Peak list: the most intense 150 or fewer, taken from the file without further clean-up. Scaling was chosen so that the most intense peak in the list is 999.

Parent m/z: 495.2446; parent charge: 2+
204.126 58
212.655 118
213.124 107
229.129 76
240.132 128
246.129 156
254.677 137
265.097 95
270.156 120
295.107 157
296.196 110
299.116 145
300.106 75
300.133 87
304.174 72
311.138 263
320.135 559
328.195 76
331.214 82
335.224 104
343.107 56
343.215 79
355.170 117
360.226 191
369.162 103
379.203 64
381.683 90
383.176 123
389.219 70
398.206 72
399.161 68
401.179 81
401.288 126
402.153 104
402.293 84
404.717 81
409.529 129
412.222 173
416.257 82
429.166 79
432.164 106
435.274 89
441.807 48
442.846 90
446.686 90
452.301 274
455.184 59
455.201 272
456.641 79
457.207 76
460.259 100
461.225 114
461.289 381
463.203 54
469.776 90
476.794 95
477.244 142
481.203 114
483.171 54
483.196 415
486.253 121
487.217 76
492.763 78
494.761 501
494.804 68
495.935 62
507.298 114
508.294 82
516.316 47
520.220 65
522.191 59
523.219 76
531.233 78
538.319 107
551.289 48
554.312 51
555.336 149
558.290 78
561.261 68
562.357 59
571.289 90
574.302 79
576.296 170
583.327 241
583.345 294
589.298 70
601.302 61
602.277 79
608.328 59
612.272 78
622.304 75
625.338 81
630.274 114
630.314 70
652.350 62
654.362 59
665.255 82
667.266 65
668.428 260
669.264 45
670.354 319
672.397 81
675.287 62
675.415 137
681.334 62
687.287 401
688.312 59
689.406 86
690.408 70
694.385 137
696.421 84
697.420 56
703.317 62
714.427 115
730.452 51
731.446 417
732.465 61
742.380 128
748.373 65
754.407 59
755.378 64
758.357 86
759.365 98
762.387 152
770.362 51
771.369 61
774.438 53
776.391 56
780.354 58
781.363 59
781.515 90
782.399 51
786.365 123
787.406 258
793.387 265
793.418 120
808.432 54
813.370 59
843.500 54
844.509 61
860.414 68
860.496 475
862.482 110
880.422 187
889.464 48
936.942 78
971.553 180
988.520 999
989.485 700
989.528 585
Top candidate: (-17.03)-QAHYFGVGK
Reliability: probable, 90%
Molecular formula: C47H64N12O12; Theoretical neutral mass: 988.4767 Da; Matched intensity: 17%; Backbone bonds with an ion: 5 of 8; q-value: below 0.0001; Protein's organism: Caulobacter vibrioides; Measured neutral mass: 988.475 Da; Residues the ladder does not order: Q1-H3, G8-K9
Peak labels: 320.135 b3; 360.226 y4; 455.201 a4; 483.196 b4; 507.298 y5; 602.277 a5; 630.274 b5; 670.354 y6; 687.287 b6; 786.365 b7; 989.485 p

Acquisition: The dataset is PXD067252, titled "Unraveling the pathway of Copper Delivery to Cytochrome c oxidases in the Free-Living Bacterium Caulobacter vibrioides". In terms of species, the sample is from Caulobacter vibrioides NA1000. Conditions of this sample: strain: NA1000; material: whole cells. The protease here was trypsin. Instrument of acquisition: timsTOF Pro.